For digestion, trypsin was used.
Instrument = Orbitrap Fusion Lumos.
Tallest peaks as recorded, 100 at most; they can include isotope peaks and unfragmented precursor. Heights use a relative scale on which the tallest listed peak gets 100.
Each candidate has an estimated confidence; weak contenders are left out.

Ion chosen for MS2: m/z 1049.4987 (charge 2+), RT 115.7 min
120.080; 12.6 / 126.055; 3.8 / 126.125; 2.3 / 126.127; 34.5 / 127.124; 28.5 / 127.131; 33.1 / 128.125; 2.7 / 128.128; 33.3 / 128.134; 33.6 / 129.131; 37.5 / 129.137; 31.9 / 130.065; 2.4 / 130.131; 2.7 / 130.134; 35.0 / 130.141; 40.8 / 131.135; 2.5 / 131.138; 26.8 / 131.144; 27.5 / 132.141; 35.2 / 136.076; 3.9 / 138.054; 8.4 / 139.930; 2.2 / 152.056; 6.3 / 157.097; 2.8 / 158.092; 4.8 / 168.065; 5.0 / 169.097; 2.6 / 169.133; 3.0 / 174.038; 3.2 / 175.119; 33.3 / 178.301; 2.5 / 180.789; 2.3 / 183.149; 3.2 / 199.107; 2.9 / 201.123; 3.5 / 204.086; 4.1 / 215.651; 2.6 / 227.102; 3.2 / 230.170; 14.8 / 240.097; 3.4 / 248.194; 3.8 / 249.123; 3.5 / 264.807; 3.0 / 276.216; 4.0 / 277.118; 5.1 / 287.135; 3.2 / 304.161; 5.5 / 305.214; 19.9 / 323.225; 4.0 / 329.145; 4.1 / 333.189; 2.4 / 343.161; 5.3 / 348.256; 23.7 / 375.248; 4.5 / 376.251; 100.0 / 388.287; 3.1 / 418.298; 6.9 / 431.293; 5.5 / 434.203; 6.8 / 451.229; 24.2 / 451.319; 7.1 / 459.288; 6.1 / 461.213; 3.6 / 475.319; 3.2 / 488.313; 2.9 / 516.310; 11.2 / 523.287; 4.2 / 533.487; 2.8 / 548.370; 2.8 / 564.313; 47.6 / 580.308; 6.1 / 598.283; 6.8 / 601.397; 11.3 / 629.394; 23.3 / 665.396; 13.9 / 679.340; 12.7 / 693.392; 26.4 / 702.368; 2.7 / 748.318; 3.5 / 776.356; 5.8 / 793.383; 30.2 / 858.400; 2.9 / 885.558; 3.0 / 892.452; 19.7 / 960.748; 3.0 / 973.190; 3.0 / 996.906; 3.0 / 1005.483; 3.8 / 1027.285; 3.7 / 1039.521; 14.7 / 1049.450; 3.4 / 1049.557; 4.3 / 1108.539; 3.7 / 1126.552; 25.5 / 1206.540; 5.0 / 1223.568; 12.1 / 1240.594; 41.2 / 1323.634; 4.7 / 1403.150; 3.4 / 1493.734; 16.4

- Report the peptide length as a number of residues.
  Length: 15 residues.

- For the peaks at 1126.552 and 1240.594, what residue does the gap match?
  Delta = 114.042; match: asparagine (N) (residue mass 114.043).

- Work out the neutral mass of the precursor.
  Multiplying (m/z − 1.00728) by 2 gives a neutral mass of 2096.983 Da.

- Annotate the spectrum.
  175.119 is y_1 +R | 304.161 is y_2 +E | 451.229 is y_3 +F | 564.313 is y_4 +I | 679.340 is y_5 +D | 793.383 is y_6 +N | 892.452 is y_7 +V | 1039.521 is y_8 +F | 1126.552 is y_9 +S | 1240.594 is y_10 +N | 376.251 is b_1 +[+304.2071]-A | 158.092 is y_1-NH3 | 287.135 is y_2-NH3 | 434.203 is y_3-NH3 | 776.356 is y_6-NH3 | 1108.539 is y_9-H2O | 1223.568 is y_10-NH3 | 459.288 is b_2-H3PO4 | 516.310 is b_3-H3PO4 | 629.394 is b_4-H3PO4 | 348.256 is a_1 | 249.123 is int. FE-CO | 277.118 is int. FE | 329.145 is int. VND | 343.161 is int. NDI | 120.080 is imm. F | 305.214 is whole tag | 126.125 is reporter ion | 126.127 is reporter ion | 127.124 is reporter ion | 127.131 is reporter ion | 128.125 is reporter ion | 128.128 is reporter ion | 128.134 is reporter ion | 129.131 is reporter ion | 129.137 is reporter ion | 130.131 is reporter ion | 130.134 is reporter ion | 130.141 is reporter ion | 131.135 is reporter ion | 131.138 is reporter ion | 131.144 is reporter ion | 132.141 is reporter ion

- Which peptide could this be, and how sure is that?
  [+304.2071]-AT[+79.9663]GIMNSFVNDIFER (prob. 99%)

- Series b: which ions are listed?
  b1.

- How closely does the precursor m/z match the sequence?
  Calculation gives m/z 1049.5036, hence an error of -4.7 ppm.

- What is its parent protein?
  Core Histone H2A/H2B/H3 domain-containing protein (H2bc22, Q8C622), residues 59 to 73.